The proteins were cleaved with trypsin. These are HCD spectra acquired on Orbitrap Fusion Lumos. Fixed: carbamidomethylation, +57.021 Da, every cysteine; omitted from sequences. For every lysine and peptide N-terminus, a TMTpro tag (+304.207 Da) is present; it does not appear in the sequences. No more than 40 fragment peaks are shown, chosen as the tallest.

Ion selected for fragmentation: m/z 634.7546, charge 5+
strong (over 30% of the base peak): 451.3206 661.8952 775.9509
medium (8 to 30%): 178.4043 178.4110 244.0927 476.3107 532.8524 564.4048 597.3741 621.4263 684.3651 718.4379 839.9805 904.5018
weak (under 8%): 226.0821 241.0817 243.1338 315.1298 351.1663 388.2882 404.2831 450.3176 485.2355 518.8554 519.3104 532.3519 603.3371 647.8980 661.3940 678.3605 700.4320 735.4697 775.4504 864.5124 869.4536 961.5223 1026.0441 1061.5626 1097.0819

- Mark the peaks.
  - 451.32: y1
- 661.90: b6^2
- 775.95: b8^2
- 532.85: b4^2
- 597.37: b5^2
- 718.44: b7^2
- 476.31: b3^2
- 904.50: b10^2
- 621.43: y3
- 839.98: b9^2
- 564.40: y2
- 244.09: int(DQ)
- 735.47: y4
- 1097.08: b14^2
- 1061.56: b13^2
- 1026.04: b12^2
- 864.51: y5
- 519.31: b2
- 315.13: int(NEA)
- 961.52: b11^2
- 243.13: int(IE)
- 404.28: b1

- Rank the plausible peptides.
  VDKIEELDQENEAALENGIK
Probability: 0.99
Other possibilities: -

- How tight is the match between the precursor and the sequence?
  Compared with the calculated m/z (634.7540), the error amounts to +1.0 ppm.

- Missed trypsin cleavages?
  1: after K3.

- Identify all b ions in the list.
  b1, b2, b3, b4, b5, b6, b7, b8, b9, b10, b11, b12, b13 and b14.